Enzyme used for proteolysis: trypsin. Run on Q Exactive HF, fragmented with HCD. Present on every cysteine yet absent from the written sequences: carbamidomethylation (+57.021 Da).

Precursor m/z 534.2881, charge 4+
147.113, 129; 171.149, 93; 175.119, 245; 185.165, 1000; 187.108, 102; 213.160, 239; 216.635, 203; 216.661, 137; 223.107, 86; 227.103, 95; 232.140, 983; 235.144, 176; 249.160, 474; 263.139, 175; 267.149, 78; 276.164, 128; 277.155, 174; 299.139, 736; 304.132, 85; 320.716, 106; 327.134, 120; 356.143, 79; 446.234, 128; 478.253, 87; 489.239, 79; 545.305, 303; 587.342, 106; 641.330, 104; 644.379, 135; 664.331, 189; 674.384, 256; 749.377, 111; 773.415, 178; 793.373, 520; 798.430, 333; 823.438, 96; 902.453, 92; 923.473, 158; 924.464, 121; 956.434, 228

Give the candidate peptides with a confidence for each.
IVYYPTRGGKPEEVVVDGR
Match confidence: 99%
Other candidates: -

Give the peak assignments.
175.12 → y1
232.14 → y2
446.23 → y4
545.31 → y5
644.38 → y6
773.42 → y7
902.45 → y8
798.43 → y15²⁺
641.33 → y17³⁺
213.16 → b2
185.17 → a2
227.10 → internal PE
235.14 → internal VY-CO
263.14 → internal VY
299.14 → internal YY-CO
327.13 → internal YY
356.14 → internal PEE